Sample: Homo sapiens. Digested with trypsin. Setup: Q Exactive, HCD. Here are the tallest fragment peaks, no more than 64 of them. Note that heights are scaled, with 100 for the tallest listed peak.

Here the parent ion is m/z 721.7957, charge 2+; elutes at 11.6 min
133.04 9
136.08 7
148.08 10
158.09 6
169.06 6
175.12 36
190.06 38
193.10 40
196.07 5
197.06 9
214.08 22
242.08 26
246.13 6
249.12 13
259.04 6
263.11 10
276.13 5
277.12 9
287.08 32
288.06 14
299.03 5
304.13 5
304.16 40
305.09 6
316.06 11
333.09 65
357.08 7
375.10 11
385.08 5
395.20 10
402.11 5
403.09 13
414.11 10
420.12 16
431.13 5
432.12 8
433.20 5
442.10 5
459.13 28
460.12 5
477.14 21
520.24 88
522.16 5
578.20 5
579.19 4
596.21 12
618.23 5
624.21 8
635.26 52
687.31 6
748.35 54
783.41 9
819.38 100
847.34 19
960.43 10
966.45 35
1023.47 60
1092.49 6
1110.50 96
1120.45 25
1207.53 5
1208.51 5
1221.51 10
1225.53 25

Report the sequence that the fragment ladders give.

The precursor at m/z 721.7957, charge 2+, has a neutral mass of 1441.577 Da.

y ladder, read from the C-terminal end, beginning with water plus a proton (19.018):
y1 175.12: +156.10 = R
y2 304.16: +129.04 = E
y3 433.20: +129.04 = E
y4 520.24: +87.04 = S
y5 635.26: +115.02 = D
y6 748.35: +113.09 = L/I
y7 819.38: +71.03 = A
y8 966.45: +147.07 = F
y9 1023.47: +57.02 = G
y10 1110.50: +87.03 = S
y11 1225.53: +115.03 = D
Interval from the last y ion to the full peptide (MH+): 217.05 = C(+57.02) with the terminal +57.02

The b ladder begins at 1.007 (a proton) and is read from the N-terminus:
b? 333.09: +332.08 = unidentified residues
b? 420.12: +87.03 = S
b? 477.14: +57.02 = G
b? 624.21: +147.07 = F

The matched sequence, [Carbamidomethyl]-C[Carbamidomethyl]DSGFALDSEER, has a theoretical mass of 1441.578 Da. The masses do not tell L from I, so that choice is not read from the ladders.

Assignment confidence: good, 90%
Explained peaks:
y7 819.38
y10 1110.50
y4 520.24
b2 333.09
y9 1023.47
y6 748.35
y5 635.26
y2 304.16
a1 190.06
y1 175.12
y8 966.45
b4-H2O 459.13
y11 1225.53
b4 477.14
b3 420.12
a5 596.21
imm(C(cam)) 133.04
b5 624.21
y1-NH3 158.09
a2 305.09
y10-H2O 1092.49
y3 433.20
y11-H2O 1207.53
b3-H2O 402.11
y11-NH3 1208.51
GFA internal 276.13
y5-NH3 618.23